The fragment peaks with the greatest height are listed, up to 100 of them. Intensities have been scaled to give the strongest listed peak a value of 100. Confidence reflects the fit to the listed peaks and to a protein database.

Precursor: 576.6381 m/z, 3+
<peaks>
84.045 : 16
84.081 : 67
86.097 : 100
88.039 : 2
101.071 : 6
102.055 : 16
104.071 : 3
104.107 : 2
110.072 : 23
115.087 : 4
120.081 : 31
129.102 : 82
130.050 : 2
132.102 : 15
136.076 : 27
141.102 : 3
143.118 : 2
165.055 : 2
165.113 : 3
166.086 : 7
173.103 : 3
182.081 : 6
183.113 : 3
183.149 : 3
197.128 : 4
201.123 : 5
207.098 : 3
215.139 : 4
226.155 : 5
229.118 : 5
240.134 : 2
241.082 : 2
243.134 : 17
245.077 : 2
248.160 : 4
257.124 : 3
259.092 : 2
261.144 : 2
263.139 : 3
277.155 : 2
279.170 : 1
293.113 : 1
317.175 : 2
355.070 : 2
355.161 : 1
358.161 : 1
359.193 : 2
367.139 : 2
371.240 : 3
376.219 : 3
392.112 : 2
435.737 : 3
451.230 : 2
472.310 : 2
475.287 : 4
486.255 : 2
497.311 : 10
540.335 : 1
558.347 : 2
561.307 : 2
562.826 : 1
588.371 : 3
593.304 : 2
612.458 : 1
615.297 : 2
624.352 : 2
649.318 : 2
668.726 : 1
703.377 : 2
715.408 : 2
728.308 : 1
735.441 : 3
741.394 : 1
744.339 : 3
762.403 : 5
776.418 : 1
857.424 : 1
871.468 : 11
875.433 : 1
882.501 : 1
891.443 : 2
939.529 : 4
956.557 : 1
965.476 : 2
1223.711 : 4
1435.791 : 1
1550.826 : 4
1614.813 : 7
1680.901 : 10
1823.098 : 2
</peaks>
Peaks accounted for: 248.160: y2 +TK | 376.219: y3 +Q | 475.287: y4 +V | 588.371: y5 +L | 735.441: y6 +F | 882.501: y7 +F | 939.529: y8 +G | 562.826: y10^2 +GK | 1223.711: y11 +V | 1614.813: y14 +DEM[Oxidation] | 229.118: b2 +ID | 358.161: b3 +E | 129.102: y1-18 | 359.193: y3-17 | 1435.791: y13-64 | 741.394: y13-18^2 | 1550.826: y14-64 | 201.123: a2 | 392.112: internal-DEM[Oxidation] | 84.045: immonium E-18 | 84.081: immonium K-17 | 86.097: immonium L/I | 88.039: immonium D | 101.071: immonium Q | 102.055: immonium E | 120.081: immonium F
Candidate sequences: {"IDEM[Oxidation]VGKGFFLVQTK": 0.99}
Modifications: oxidation on M4 | Theoretical neutral mass: 1726.8964 Da | Mass error: -2.3 ppm | Matched intensity: 60% | Cleavages seen: 12 of 14 | Measured neutral mass: 1726.892 Da | Order not shown by the fragments: G6-K7, T14-K15

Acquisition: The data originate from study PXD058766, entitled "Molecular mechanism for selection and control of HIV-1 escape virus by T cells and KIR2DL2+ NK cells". Species listed for the study: Homo sapiens and Human immunodeficiency virus 1. Sample conditions: strain: CD4.221-C*12:02; material: B lymphoblastoid cells; treatment: HIV-1 NL4-3 PolV472A infection; genotype: virus Pol V472A mutant; time: 3 days post infection; extract: HLA class I peptides (W6/32 immunoprecipitation); fraction: even fraction pool. A protease was not used on the sample before the peptides were measured. The spectra were recorded on Q Exactive HF.